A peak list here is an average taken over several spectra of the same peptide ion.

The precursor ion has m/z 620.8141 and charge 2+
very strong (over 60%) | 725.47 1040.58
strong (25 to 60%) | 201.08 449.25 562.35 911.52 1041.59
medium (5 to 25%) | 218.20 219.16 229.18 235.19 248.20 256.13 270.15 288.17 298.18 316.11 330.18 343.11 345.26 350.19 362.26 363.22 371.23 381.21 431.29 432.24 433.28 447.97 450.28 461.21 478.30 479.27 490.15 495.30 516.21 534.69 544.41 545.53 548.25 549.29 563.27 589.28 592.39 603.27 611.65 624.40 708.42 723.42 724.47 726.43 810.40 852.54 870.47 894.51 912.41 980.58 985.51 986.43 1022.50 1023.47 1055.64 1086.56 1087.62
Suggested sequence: TVEWYLSNTK (confidence 99%)
Mods: none; Calculated monoisotopic mass: 1239.6136 Da; Share of listed intensity explained: 56%; Protein match: dTDP-glucose 4,6-dehydratase 1 (rfbB, P37759); Protein positions: 330-339
Interpreted peaks:
m/z 248.20: y2
m/z 362.26: y3
m/z 449.25: y4
m/z 562.35: y5
m/z 725.47: y6
m/z 911.52: y7
m/z 1040.58: y8
m/z 201.08: b2
m/z 330.18: b3
m/z 516.21: b4
m/z 345.26: y3-NH3
m/z 431.29: y4-H2O
m/z 544.41: y5-H2O
m/z 708.42: y6-NH3
m/z 894.51: y7-NH3
m/z 1022.50: y8-H2O
m/z 450.28: y4 isotope
m/z 563.27: y5 isotope
m/z 726.43: y6 isotope
m/z 912.41: y7 isotope
m/z 1041.59: y8 isotope

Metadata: Source organism: Escherichia coli. Fragmentation | HCD. MS2 resolution: low (0.5 m/z tolerance).